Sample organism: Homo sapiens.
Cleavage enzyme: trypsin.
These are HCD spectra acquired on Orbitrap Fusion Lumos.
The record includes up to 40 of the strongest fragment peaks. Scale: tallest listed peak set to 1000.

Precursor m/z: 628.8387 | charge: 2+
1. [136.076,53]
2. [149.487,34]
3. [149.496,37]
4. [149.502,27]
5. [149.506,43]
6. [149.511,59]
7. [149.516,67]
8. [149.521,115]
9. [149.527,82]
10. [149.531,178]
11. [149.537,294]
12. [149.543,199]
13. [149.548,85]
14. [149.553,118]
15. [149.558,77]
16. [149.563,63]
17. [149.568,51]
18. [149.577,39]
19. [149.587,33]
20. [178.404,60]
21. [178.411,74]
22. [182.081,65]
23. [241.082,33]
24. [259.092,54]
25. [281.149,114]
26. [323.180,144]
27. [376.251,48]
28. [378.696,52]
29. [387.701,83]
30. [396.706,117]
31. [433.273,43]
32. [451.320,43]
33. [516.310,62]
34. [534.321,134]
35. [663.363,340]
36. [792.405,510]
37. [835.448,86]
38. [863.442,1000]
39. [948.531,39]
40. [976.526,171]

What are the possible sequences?
(+304.21)-AGTEEAIVY
How sure: high, 99%

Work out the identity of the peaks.
182.081 y1, 281.149 y2, 376.251 b1, 433.273 b2, 534.321 b3, 663.363 b4, 792.405 b5, 863.442 b6, 976.526 b7, 516.310 b3-18, 835.448 a6, 948.531 a7, 241.082 int. EE-18, 259.092 int. EE, 136.076 immonium Y

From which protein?
Omega-amidase NIT2 (NIT2, Q9NQR4), residues 235 to 243.

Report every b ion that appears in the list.
b1, b2, b3, b4, b5, b6 and b7.

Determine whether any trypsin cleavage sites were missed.
There are none.

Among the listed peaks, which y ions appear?
y1 and y2.